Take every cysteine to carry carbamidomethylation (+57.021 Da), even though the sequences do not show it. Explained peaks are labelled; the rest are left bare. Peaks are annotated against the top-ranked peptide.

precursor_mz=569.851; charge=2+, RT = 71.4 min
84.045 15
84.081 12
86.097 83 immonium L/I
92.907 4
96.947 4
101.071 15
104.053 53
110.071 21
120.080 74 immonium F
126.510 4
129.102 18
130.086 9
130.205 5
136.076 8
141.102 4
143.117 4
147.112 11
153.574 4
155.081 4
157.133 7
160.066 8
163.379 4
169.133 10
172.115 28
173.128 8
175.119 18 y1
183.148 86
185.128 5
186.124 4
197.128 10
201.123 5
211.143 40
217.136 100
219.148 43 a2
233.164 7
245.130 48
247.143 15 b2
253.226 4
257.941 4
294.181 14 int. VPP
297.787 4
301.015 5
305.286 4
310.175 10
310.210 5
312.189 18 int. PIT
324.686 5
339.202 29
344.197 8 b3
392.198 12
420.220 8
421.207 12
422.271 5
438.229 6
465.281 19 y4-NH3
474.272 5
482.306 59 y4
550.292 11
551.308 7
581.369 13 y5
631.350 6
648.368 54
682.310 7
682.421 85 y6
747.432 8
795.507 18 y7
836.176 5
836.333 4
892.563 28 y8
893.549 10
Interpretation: VFPITVPPLR
Estimated confidence: 99%
Runners-up: none
Mods: none | Chemical formula: C56H91N13O12 | Intensity explained: 38% | Bond coverage: 6 of 9 | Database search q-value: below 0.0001 | Order taken from the database: V1-F2, P7-L9

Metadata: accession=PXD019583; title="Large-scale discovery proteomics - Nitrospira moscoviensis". The sample derives from Nitrospira moscoviensis. Enzyme: trypsin. The measurements were made on Q Exactive.